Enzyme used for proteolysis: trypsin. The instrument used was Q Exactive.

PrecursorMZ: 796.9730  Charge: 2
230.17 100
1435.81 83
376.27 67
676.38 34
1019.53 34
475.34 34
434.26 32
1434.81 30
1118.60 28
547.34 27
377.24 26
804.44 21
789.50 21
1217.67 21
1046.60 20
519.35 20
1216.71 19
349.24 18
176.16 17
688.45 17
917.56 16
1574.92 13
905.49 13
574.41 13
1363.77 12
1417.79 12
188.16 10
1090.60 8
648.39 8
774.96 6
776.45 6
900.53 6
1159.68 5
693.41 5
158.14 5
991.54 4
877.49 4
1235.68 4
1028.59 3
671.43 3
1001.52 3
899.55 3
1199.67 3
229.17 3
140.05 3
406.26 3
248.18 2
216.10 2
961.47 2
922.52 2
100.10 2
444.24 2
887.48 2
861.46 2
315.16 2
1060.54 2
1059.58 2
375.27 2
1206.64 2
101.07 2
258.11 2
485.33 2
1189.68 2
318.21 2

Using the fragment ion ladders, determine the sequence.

Precursor: m/z 796.9730; charge: 2+; neutral mass: 1591.931 Da.

y ions, from the C-terminus, starting at water plus a proton (19.018):
y1 376.27: +357.25 = K(+229.16)
y2 475.34: +99.07 = V
y3 574.41: +99.07 = V
y4 688.45: +114.04 = N
y5 789.50: +101.05 = T
y6 917.56: +128.06 = Q
y7 1046.60: +129.04 = E
y8 1159.68: +113.08 = L/I
y9 1216.71: +57.03 = G
MH+ exceeds the last y ion by 376.23, corresponding to F with the terminal +229.16

b ladder from the N-terminus, baseline proton = 1.007:
b1 377.24: +376.23 = F with the terminal +229.16
b2 434.26: +57.02 = G
b3 547.34: +113.08 = L/I
b4 676.38: +129.04 = E
b5 804.44: +128.06 = Q
b6 905.49: +101.05 = T
b7 1019.53: +114.04 = N
b8 1118.60: +99.07 = V
b9 1217.67: +99.07 = V
Remaining mass between the last b ion and MH+ - H2O: 357.26 = K(+229.16)

The assignment is (tmt)-FGIEQTNVVK(tmt), and calculation gives its mass as 1591.934 Da. Telling L from I takes more than these masses.

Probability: 99%
Annotation: 376.27 -> y1, 475.34 -> y2, 574.41 -> y3, 688.45 -> y4, 789.50 -> y5, 917.56 -> y6, 1046.60 -> y7, 1159.68 -> y8, 1216.71 -> y9, 377.24 -> b1, 434.26 -> b2, 547.34 -> b3, 676.38 -> b4, 804.44 -> b5, 905.49 -> b6, 1019.53 -> b7, 1118.60 -> b8, 1217.67 -> b9, 671.43 -> y4-NH3, 899.55 -> y6-H2O, 900.53 -> y6-NH3, 1028.59 -> y7-H2O, 887.48 -> b6-H2O, 1001.52 -> b7-H2O, 349.24 -> a1, 406.26 -> a2, 519.35 -> a3, 648.39 -> a4, 776.45 -> a5, 877.49 -> a6, 991.54 -> a7, 1090.60 -> a8, 1189.68 -> a9, 216.10 -> TN internal, 258.11 -> EQ internal, 315.16 -> TNV internal, 101.07 -> Q immonium, 230.17 -> whole tag